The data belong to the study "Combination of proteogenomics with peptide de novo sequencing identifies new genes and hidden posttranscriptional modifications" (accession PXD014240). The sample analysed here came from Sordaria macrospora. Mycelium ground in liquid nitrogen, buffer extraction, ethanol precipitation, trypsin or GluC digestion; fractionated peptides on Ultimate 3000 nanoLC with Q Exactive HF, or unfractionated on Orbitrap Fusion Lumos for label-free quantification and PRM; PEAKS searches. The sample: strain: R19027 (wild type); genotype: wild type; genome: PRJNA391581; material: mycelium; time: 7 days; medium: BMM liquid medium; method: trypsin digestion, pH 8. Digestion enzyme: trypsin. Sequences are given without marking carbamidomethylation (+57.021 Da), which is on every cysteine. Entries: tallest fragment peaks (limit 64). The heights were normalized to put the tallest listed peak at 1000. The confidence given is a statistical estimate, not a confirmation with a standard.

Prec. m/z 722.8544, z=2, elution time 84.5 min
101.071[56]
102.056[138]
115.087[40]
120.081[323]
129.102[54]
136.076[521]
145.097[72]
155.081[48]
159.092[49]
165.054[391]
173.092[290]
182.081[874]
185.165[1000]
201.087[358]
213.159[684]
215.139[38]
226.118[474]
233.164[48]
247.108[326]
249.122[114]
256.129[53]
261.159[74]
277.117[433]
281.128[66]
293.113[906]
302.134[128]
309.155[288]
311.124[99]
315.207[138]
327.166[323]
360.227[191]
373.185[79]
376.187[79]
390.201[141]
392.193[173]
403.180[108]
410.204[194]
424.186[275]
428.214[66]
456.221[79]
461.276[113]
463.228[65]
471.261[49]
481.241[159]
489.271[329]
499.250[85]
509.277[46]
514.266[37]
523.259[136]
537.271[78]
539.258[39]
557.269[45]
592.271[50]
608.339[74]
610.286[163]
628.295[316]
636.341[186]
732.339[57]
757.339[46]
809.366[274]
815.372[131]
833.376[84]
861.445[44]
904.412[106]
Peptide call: VIFEFPQTTAEY - near certain, 99%
Monoisotopic mass: 1443.6922 Da
Mass error: +1.4 ppm
Intensity explained: 77%
Bond coverage: 7 of 11
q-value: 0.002
Protein's organism: Sordaria macrospora
Precursor neutral mass: 1443.694 Da
Peptide ends: one end was not made by the enzyme
Order not fixed by the main ion series: V1-I2, P6-Q7, T8-A10
Peaks accounted for: 101.071 (immonium Q), 102.056 (immonium E), 120.081 (immonium F), 136.076 (immonium Y), 145.097 (internal-TA-CO), 155.081 (internal-TA-H2O), 173.092 (internal-TA), 182.081 (y1), 185.165 (a2), 201.087 (internal-AE), 213.159 (b2), 226.118 (internal-PQ), 233.164 (internal-IF-CO), 249.122 (internal-FE-CO), 261.159 (internal-IF), 277.117 (internal-FE), 293.113 (y2-H2O), 302.134 (internal-TAE), 309.155 (internal-PQT-H2O), 311.124 (y2), 327.166 (internal-PQT), 360.227 (b3), 373.185 (internal-FPQ), 390.201 (internal-IFE), 403.180 (internal-TTAE), 424.186 (internal-FEF), 428.214 (internal-PQTT), 461.276 (a4), 471.261 (b4-H2O), 489.271 (b4), 499.250 (internal-PQTTA), 537.271 (internal-IFEF), 608.339 (a5), 628.295 (internal-PQTTAE), 636.341 (b5), 809.366 (y7), 861.445 (b7)